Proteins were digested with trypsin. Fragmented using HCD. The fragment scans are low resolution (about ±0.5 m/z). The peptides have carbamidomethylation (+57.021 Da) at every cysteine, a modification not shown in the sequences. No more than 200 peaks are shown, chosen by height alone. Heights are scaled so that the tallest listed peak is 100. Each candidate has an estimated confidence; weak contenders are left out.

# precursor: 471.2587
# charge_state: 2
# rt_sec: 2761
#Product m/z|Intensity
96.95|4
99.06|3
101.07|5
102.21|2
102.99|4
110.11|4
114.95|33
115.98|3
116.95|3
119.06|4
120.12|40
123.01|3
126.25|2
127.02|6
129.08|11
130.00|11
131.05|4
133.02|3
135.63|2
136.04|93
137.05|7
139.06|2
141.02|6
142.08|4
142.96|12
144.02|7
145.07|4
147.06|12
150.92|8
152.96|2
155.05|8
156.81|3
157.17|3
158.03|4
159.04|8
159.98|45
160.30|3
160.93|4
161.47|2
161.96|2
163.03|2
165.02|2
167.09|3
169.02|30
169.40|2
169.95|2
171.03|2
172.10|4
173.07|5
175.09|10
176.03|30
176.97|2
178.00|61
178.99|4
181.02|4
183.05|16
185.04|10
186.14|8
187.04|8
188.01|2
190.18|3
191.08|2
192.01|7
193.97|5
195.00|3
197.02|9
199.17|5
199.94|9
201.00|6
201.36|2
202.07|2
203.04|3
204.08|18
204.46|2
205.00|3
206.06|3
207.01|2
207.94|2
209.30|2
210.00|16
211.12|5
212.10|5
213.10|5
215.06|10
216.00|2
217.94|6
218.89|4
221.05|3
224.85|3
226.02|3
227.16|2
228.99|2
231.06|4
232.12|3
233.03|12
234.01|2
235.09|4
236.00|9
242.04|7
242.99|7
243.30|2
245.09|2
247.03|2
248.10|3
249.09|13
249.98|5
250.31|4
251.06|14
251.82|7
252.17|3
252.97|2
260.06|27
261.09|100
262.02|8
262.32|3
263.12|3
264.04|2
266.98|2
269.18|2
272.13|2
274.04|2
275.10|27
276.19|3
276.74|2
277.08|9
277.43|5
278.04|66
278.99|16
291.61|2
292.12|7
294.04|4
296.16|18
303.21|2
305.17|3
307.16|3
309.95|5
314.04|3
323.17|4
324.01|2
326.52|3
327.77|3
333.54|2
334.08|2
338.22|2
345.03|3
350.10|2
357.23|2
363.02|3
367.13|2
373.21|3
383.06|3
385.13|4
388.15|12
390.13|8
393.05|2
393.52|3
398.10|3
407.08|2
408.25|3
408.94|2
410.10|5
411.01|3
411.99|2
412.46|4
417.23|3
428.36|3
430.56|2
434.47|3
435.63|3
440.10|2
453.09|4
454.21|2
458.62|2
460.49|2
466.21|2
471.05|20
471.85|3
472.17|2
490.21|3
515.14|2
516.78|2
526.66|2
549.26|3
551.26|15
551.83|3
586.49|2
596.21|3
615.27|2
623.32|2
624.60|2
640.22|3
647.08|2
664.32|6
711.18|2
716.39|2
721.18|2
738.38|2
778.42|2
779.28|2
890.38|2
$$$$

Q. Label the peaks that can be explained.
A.
y1 +K: 147.06
y2 +G: 204.08
y3 +A: 275.10
y4 +I: 388.15
y5 +Y: 551.26
y6 +L: 664.32
b2 +GG: 114.95
b3 +Y: 278.04
y1-H2O: 129.08
b2-H2O: 96.95
b3-H2O: 260.06
immonium Y: 136.04

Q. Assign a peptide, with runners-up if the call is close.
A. GGYLYIAGK [very high, 99%]